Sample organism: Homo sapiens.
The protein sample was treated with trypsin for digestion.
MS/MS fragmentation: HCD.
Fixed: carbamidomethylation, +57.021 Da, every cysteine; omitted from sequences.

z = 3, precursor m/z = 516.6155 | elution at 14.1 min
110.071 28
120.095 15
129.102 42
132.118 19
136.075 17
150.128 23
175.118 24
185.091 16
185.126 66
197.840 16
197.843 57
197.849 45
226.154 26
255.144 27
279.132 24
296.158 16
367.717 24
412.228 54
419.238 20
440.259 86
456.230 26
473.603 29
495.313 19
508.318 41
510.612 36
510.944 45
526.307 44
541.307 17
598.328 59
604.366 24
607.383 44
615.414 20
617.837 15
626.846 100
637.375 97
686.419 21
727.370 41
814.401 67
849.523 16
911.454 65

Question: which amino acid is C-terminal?
The residue is arginine (R).

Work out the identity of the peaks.
175.118 = y1 +R, 440.259 = y4 +PAP, 541.307 = y5 +T, 598.328 = y6 +G, 727.370 = y7 +E, 814.401 = y8 +S, 911.454 = y9 +P, 456.230 = y9++, 412.228 = b4, 255.144 = b5++ +P, 637.375 = b6 +K, 367.717 = b7++ +P, 510.612 = parent-H2O+++, 185.091 = int. PS, 226.154 = int. PK, 510.944 = parent-H2O+++ isotope

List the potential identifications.
PRGTPKPSEGTPAPR
How sure: near certain
Could also be: n/a

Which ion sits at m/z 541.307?
Peak at m/z 541.307, assigned y5: the last 5 residues (TPAPR), charge 1+.